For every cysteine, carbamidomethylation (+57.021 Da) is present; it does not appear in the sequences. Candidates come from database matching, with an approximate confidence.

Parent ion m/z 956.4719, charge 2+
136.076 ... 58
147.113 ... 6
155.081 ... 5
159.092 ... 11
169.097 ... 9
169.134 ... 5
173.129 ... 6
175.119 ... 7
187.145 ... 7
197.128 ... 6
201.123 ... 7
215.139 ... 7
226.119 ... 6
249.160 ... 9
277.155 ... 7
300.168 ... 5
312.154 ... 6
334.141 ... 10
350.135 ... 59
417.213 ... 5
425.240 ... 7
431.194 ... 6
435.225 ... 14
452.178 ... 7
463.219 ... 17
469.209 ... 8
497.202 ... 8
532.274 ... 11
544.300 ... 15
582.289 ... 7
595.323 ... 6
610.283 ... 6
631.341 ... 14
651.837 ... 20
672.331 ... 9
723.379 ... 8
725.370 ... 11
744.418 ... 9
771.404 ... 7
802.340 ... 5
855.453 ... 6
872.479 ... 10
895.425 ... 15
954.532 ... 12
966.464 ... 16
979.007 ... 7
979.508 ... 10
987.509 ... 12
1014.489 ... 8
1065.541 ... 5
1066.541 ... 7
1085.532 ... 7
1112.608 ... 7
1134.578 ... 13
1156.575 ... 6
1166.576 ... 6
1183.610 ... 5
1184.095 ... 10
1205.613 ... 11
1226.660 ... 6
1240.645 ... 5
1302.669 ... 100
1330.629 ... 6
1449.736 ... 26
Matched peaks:
ion	m/z
y1	147.113
y5	532.274
y6	631.341
y7	744.418
y8	872.479
y9	987.509
y10	1134.578
y11	1205.613
y12	1302.669
y12^2+	651.837
y13	1449.736
y13^2+	725.370
b3	350.135
b4	463.219
b5	610.283
y2-NH3	201.123
y8-NH3	855.453
a4	435.225
a5	582.289
int(PA)	169.097
int(YI-CO)	249.160
int(YI)	277.155
int(AFD)	334.141
int(PAFD)	431.194
int(PAFDQI)	672.331
Imm-Y	136.076
Leading candidate: ADYIFPAFDQIVNEAAK [very strong]
PTMs: none
Elemental formula: C89H130N20O27
Calculated monoisotopic mass: 1910.9414 Da
Share of listed intensity explained: 62%
Bonds covered: 11 of 16
Source protein: 2-oxoisovalerate dehydrogenase subunit beta, mitochondrial (BCKDHB, P21953)
Location: 150-166
Taxon: Homo sapiens
Order not fixed by the main ion series: A1-Y3, N13-A16

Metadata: In terms of species, the sample is from Homo sapiens. Sample details: material: lung tissue; clinical group: lung adenocarcinoma tumor; method: nanoLC-MS/MS, Q Exactive Plus, data-dependent, label-free. Fragmentation by HCD.